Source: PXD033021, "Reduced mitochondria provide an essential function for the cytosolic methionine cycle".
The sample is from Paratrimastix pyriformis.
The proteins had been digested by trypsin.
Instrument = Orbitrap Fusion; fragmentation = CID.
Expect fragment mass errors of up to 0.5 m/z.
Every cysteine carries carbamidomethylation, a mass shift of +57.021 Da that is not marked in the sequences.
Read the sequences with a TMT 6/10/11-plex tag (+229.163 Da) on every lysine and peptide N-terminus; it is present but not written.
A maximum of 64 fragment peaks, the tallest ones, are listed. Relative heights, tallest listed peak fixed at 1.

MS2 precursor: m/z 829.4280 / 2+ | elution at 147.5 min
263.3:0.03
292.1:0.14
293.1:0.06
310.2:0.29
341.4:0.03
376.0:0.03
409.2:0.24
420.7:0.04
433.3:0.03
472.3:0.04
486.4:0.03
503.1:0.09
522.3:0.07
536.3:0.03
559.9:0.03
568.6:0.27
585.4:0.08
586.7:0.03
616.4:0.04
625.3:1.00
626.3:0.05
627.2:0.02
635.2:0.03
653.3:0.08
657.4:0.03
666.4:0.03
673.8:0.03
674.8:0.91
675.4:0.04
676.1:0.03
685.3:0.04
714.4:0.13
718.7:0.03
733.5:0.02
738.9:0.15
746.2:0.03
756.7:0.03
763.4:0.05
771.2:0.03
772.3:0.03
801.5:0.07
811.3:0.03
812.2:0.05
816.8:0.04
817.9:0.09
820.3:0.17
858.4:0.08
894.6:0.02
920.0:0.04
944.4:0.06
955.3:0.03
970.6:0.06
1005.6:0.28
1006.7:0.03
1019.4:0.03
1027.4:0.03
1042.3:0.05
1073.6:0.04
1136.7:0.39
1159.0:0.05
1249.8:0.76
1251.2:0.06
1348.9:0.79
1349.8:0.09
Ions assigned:
310.2,y2+ +QY
409.2,y3+ +V
522.3,y4+ +I
653.3,y5+ +M
944.4,y8+ +SGF
1073.6,y9+ +E
472.3,b3+ +NAG
585.4,b4+ +L
714.4,b5+ +E
801.5,b6+ +S
858.4,b7+ +G
1005.6,b8+ +F
1136.7,b9+ +M
1249.8,b10+ +I
1348.9,b11+ +V
292.1,y2-H2O+
820.3,precursor-H2O++
1006.7,b8+ isotope
1349.8,b11+ isotope
Interpretation: NAGLESGFMIVQY
Match probability: 99%
Modified residues: only the fixed ones; Theoretical neutral mass: 1656.8384 Da; Mass error: +1.8 ppm; Share of listed intensity explained: 50%; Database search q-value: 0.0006; Neutral mass: 1656.841 Da; Specificity: one end was not made by the enzyme; Order taken from the database: N1-G3, Q12-Y13